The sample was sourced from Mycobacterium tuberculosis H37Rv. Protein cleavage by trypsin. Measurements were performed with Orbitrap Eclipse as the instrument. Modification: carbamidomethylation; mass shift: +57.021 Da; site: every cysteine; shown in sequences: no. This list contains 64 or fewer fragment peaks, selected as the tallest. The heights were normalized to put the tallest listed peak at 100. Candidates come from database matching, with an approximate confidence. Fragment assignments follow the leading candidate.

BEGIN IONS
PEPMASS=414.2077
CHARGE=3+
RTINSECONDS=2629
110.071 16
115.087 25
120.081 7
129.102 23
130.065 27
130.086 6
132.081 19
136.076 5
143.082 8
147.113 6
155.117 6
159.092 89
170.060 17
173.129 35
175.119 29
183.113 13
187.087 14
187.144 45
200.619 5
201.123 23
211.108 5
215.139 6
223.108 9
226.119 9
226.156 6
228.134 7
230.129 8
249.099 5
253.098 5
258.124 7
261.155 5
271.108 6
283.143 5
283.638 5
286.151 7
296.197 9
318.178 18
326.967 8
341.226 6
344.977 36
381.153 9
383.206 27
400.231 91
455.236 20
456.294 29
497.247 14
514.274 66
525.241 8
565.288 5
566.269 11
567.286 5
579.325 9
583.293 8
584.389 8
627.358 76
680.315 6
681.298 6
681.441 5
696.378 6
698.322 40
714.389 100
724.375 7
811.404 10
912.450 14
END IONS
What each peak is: y1 (147.113), y2 (261.155), y3 (318.178), y4 (455.236), y5 (583.293), y6 (698.322), y7 (811.404), y8 (912.450), b2 (143.082), y1-H2O (129.102), y1-NH3 (130.086), y5-NH3 (566.269), y5-NH3++ (283.638), y6-H2O (680.315), y6-NH3 (681.298), a2 (115.087), int. DQH (381.153), immonium H (110.071), immonium W (159.092)
Call: AAWTIDQHGNK
Certainty: 0.99
Formula: C54H81N17O17
Precursor mass error: +1.3 ppm
Bond coverage: 9 of 10
Taxon: Mycobacterium tuberculosis
Precursor neutral mass: 1239.601 Da
Likely co-fragmented peptide: LSLNPQR, charge 2, m/z 414.24; its peaks: y1 (175.119), b2 (201.123), y3 (400.231), y4 (514.274), y5 (627.358), y6 (714.389)